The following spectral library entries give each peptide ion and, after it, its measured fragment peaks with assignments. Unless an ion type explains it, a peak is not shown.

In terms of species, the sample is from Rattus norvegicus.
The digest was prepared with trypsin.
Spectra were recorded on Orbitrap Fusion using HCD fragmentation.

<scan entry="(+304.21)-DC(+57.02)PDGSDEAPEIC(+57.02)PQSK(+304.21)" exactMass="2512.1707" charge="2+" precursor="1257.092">
<moz>226.12 227.10 305.21 340.19 420.24 451.32 472.17 500.22 538.35 552.28 580.27 649.38 666.41 763.46 792.35 849.37 923.49 936.40 1036.58 1051.43 1152.48 1180.47 1223.52 1251.51 1262.67 1263.67 1477.61</moz>
<intensity>6 9 27 6 69 41 5 5 48 19 34 6 8 100 47 7 38 8 9 26 5 20 5 23 18 22 6</intensity>
<annotation>"internal-PQ" "internal-PE" "intact tag" "internal-PEI" "b1" "y1" "internal-PDGSD" "internal-PEIC(+57.02)" "y2" "a2" "b2" "y3-NH3" "y3" "y4" "b4" "b5" "y5" "b6" "y6" "b7" "a8" "b8" "a9" "b9" "y8" "y8 isotope" "b11"</annotation>
</scan>
Posterior probability: 99%